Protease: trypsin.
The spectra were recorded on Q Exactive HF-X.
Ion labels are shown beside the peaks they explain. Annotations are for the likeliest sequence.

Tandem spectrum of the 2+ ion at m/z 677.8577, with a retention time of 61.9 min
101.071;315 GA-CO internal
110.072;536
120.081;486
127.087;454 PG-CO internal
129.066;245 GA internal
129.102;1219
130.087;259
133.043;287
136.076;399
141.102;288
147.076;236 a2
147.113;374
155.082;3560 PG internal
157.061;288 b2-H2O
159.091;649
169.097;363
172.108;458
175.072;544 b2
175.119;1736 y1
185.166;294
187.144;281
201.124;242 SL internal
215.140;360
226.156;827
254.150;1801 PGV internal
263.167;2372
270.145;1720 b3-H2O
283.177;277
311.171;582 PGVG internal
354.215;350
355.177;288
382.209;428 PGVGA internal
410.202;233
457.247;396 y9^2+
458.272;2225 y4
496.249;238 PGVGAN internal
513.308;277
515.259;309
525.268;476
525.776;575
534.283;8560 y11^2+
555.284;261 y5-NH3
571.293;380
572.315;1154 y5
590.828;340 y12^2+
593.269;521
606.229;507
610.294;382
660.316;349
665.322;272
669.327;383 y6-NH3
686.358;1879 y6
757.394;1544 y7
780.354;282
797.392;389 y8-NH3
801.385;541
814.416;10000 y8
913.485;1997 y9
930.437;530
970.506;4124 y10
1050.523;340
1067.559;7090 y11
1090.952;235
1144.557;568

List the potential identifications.
SSLPGVGANNPSVR 99%

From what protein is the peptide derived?
Acid sphingomyelinase-like phosphodiesterase 3b (DPMN_091275, A0A9D4L1B8, Dreissena polymorpha), residues 309 to 322.

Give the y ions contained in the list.
y1, y4, y5, y6, y7, y8, y9, y10, y11 and y12.

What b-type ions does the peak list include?
b2.

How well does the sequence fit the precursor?
Theoretical m/z 677.8573; mass error +0.6 ppm.